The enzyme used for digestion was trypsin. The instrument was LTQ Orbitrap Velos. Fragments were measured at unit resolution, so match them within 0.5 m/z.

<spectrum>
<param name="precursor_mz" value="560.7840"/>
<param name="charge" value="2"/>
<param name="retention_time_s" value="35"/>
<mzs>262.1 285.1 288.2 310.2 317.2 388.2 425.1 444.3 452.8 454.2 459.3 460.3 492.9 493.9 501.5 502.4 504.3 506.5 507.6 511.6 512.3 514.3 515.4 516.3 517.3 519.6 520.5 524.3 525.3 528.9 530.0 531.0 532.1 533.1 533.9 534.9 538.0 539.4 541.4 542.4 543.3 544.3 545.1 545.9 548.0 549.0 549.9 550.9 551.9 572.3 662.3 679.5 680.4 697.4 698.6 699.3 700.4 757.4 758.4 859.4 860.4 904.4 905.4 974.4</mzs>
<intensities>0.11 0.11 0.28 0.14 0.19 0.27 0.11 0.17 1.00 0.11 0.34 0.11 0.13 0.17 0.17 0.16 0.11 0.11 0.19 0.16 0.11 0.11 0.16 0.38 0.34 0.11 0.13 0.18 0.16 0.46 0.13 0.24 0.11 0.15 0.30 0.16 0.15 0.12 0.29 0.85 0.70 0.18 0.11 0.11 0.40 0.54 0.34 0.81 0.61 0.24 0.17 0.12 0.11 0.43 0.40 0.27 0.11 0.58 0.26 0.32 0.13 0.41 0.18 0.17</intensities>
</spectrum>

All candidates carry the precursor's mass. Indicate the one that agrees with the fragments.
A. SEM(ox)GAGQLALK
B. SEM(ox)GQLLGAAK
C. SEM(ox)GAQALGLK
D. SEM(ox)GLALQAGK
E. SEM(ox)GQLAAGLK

It is E, SEM(ox)GQLAAGLK.

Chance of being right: 0.99
Ion assignments:
- 317.2: y3
- 388.2: y4
- 452.8: y9^2
- 459.3: y5
- 460.3: y5 iso1
- 549.0: b5
- 572.3: y6
- 662.3: b6
- 700.4: y7
- 757.4: y8
- 758.4: y8 iso1
- 904.4: y9
- 905.4: y9 iso1
- 974.4: b10